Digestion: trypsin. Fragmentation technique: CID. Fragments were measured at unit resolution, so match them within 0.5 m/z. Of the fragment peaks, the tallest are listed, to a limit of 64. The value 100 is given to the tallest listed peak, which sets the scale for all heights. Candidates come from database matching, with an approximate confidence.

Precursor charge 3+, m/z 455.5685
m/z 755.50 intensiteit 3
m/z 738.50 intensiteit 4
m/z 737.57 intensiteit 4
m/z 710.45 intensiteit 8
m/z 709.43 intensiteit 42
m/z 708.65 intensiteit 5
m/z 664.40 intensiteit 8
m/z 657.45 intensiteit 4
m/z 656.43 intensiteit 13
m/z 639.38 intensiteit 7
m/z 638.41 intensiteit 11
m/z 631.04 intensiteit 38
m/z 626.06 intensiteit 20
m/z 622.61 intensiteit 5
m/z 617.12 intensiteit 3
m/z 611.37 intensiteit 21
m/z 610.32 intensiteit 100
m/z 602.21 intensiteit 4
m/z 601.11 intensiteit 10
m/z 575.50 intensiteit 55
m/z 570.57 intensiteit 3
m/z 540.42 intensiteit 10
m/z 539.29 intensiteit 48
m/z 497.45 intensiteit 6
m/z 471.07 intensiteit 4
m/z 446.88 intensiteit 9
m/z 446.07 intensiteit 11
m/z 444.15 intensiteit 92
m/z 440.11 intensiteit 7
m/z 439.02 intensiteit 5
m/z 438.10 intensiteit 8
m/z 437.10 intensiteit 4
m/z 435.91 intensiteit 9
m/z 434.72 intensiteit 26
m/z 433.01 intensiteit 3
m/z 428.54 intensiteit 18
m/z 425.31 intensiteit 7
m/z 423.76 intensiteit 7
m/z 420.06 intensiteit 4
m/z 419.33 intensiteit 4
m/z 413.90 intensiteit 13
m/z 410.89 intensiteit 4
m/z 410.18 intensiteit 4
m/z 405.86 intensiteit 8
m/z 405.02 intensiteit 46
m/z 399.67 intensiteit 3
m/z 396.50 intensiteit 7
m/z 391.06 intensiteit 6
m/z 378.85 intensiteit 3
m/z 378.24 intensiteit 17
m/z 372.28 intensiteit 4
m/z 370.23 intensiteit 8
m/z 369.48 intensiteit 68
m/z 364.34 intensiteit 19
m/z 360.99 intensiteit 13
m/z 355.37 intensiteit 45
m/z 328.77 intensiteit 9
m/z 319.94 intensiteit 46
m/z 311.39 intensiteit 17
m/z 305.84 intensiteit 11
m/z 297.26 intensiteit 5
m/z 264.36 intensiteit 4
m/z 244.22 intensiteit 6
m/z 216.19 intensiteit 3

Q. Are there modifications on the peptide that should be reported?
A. No, none.

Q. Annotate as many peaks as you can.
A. b2 216.19 | y2-H2O 244.22 | y5(2+) 305.84 | b6-H2O(2+) 319.94 | b6(2+) 328.77 | y6(2+) 355.37 | b7-H2O(2+) 369.48 | b3 372.28 | b8-H2O(2+) 405.02 | b8(2+) 413.90 | y7(2+) 419.33 | y3 425.31 | y9(2+) 497.45 | y4 539.29 | y4 iso1 540.42 | y10(2+) 575.50 | y5 610.32 | y5 iso1 611.37 | y11(2+) 626.06 | b6-H2O 638.41 | b6 656.43 | b6 iso1 657.45 | y6 709.43 | y6 iso1 710.45 | b7 755.50

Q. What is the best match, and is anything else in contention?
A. NTRVGQVANYDK
Reliability: confident

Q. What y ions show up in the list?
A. y3, y4, y5, y6, y7, y9, y10 and y11.